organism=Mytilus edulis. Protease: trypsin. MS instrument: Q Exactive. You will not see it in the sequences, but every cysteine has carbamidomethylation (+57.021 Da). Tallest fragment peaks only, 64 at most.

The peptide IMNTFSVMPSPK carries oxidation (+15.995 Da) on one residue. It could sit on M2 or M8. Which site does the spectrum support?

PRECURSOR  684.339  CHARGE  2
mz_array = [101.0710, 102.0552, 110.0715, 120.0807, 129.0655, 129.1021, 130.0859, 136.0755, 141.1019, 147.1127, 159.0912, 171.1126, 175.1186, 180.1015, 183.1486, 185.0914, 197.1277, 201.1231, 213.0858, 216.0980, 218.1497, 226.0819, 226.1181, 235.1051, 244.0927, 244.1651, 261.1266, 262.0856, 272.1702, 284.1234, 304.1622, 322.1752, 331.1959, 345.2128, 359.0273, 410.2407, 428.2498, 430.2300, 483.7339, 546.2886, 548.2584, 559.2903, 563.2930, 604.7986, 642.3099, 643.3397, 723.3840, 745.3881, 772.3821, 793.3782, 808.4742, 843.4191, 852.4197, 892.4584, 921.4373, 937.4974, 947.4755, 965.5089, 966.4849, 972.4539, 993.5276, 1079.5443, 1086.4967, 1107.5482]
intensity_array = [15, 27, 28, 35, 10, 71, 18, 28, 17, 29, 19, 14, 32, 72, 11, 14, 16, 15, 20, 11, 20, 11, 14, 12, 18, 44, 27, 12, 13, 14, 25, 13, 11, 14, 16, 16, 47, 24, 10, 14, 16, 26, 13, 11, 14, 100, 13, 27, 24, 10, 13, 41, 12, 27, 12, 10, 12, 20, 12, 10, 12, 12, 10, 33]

Result: site M2, IM[+15.9949]NTFSVMPSPK. b2 at 261.1266, y8 at 892.4584 and y10 at 1107.5482: consistent with M2, not with M8.

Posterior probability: 0.99
Peak identities:
| m/z | ion |
|---|---|
| 147.1127 | y1 |
| 244.1651 | y2 |
| 331.1959 | y3 |
| 428.2498 | y4 |
| 559.2903 | y5 |
| 745.3881 | y7 |
| 892.4584 | y8 |
| 1107.5482 | y10 |
| 261.1266 | b2 |
| 129.1021 | y1-H2O |
| 130.0859 | y1-NH3 |
| 410.2407 | y4-H2O |
| 197.1277 | b2-CH4SO |
| 120.0807 | Imm-F |